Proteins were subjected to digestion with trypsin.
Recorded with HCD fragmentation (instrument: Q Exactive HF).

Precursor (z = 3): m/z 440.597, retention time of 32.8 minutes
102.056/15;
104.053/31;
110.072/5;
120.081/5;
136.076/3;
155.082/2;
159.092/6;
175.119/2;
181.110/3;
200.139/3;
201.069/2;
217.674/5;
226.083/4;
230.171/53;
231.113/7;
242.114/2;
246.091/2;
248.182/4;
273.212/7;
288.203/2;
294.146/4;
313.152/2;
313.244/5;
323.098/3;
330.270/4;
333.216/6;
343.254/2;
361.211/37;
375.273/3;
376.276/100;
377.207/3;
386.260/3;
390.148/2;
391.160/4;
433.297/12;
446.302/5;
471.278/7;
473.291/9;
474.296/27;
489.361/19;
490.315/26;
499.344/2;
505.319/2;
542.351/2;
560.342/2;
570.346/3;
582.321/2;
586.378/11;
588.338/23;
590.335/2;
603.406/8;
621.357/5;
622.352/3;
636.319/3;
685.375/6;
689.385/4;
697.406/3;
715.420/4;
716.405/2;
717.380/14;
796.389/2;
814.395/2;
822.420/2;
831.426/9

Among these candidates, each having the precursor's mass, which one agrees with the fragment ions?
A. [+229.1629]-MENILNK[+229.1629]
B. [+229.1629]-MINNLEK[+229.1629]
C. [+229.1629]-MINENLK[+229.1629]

C, [+229.1629]-MINENLK[+229.1629]. The counts of b and y ions that match are 5 for A, 5 for B and 8 for C.

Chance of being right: 99%
Matched peaks: {"y1": 376.276, "tag ion": 230.171, "b1": 361.211, "M immonium": 104.053, "b2": 474.296, "b3": 588.338, "y2": 489.361, "E immonium": 102.056, "b4": 717.380, "y3-NH3": 586.378, "b5": 831.426, "y3": 603.406, "a1": 333.216, "a2": 446.302, "a4": 689.385, "y4-NH3": 715.420, "b5-NH3": 814.395, "a3": 560.342}